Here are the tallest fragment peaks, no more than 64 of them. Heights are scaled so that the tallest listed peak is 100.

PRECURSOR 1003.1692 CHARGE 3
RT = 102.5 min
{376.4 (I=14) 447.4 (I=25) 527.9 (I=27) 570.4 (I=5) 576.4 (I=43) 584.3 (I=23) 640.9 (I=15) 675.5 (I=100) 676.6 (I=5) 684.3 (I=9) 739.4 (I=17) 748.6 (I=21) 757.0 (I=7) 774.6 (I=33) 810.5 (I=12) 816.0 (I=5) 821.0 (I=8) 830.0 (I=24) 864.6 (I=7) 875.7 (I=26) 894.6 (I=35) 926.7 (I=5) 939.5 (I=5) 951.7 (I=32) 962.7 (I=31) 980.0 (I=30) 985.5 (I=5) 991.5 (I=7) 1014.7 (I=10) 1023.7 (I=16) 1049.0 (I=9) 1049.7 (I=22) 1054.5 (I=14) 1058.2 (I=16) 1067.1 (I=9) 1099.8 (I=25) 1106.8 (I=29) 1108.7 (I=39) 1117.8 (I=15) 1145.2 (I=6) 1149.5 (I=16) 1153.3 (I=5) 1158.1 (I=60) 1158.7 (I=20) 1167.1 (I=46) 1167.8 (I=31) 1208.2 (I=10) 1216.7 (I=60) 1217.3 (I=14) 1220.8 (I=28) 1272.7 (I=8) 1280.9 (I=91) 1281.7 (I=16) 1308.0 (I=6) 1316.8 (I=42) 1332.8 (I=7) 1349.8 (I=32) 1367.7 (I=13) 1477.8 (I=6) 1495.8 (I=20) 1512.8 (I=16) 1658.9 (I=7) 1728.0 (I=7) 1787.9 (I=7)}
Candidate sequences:
- [+229.1629]-HEQADEDLLSQYENGSSTVVEAK[+229.1629] [secure, 99%]
Mods: a TMT 6/10/11-plex tag on the N-terminus and a TMT 6/10/11-plex tag on K23; Elemental formula: C122[13C]8H205N31[15N]2O48; Explained intensity: 87%; Cleavages seen: 18 of 22; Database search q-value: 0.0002; Protein's organism: Homo sapiens; Precursor neutral mass: 3006.486 Da
Matched peaks: 376.4 y(1) | 447.4 y(2) | 576.4 y(3) | 675.5 y(4) | 774.6 y(5) | 875.7 y(6) | 962.7 y(7) | 1049.7 y(8) | 1106.8 y(9) | 1220.8 y(10) | 1349.8 y(11) | 1512.8 y(12) | 757.0 y(12)++ | 1728.0 y(14) | 864.6 y(14)++ | 1099.8 y(18)++ | 810.5 b(5) | 939.5 b(6) | 1054.5 b(7) | 527.9 b(7)++ | 584.3 b(8)++ | 640.9 b(9)++ | 1367.7 b(10) | 1495.8 b(11) | 748.6 b(11)++ | 1658.9 b(12) | 830.0 b(12)++ | 1787.9 b(13) | 894.6 b(13)++ | 951.7 b(14)++ | 980.0 b(15)++ | 1023.7 b(16)++ | 1067.1 b(17)++ | 1117.8 b(18)++ | 1167.1 b(19)++ | 1216.7 b(20)++ | 1316.8 b(22)++ | 1332.8 y(11)-NH3 | 1477.8 b(11)-H2O | 739.4 b(11)-H2O++ | 1014.7 b(16)-H2O++ | 1058.2 b(17)-H2O++ | 1108.7 b(18)-H2O++ | 1158.1 b(19)-H2O++ | 821.0 y(13)++ or b(12)-H2O++ | 1280.9 b(21)++ or b(9) | 676.6 y(4) 13C

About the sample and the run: The sample under study is from Homo sapiens. Recorded for this sample: run type: fraction series; strain: Jurkat; material: cells; health: T-cell acute lymphoblastic leukemia cell line; time: 4 hours; tmt channels: vehicle (DMSO) x3, ALV1 1 µM, ALV2 1 µM; fraction: 16. Digested with trypsin. These are CID spectra acquired on Orbitrap Fusion Lumos. Low-resolution MS/MS; allow 0.5 m/z on fragment masses.